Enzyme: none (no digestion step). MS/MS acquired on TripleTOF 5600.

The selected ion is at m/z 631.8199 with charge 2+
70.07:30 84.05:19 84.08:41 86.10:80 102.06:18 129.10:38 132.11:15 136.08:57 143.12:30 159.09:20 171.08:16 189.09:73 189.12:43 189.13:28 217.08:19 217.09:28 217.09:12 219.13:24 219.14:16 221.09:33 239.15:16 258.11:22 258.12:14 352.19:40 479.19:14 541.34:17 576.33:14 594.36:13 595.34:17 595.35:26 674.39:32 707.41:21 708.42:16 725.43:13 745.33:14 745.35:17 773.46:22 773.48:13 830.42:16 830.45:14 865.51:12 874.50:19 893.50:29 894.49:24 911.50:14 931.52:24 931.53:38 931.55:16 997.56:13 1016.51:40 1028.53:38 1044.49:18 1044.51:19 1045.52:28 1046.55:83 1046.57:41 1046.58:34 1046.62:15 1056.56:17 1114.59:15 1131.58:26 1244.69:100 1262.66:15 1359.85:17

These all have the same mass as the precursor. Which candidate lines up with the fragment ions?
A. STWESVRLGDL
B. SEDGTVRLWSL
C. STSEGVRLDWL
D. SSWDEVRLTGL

B. b and y ions that find a matching peak: 2 for A, 9 for B, 2 for C and 1 for D.

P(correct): 0.90
Peak annotations: 159.09 -> W immonium; 189.09 -> a2; 217.08 -> b2; 219.13 -> y2; 674.39 -> y5; 745.35 -> b7; 773.46 -> y6; 874.50 -> y7; 931.53 -> y8; 1016.51 -> a9; 1028.53 -> y9-18; 1044.51 -> b9; 1046.57 -> y9